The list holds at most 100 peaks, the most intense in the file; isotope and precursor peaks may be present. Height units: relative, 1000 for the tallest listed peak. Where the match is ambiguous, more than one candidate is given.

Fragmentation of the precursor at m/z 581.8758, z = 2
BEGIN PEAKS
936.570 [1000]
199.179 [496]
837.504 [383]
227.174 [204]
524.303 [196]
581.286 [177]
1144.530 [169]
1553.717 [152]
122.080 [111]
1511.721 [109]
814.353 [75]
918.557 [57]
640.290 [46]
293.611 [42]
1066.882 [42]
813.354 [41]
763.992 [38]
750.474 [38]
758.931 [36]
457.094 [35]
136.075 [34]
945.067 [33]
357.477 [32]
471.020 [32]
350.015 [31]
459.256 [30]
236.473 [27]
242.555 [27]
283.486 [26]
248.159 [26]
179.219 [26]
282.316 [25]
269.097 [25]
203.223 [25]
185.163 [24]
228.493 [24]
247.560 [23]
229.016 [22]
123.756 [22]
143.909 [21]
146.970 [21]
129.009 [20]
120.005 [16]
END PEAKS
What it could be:
#1 LIVSLLYLTK (0.99)
Modified residues: none
Chemical formula: C57H99N11O14
Error: -0.2 ppm
Bonds covered: 5 of 9
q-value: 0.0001
Peak assignments: 248.159 y2, 524.303 y4, 750.474 y6, 837.504 y7, 936.570 y8, 227.174 b2, 918.557 y8-H2O, 199.179 a2, 136.075 imm(Y)

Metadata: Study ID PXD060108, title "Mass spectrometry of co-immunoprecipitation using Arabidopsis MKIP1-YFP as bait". The biological material was derived from Arabidopsis thaliana. Sample details: strain: Col-0; extract: anti-YFP co-immunoprecipitate. The proteins had been digested by trypsin. Tandem mass spectra were obtained on Q Exactive. Fragments with a clear isotope pattern were recalculated as singly charged ions.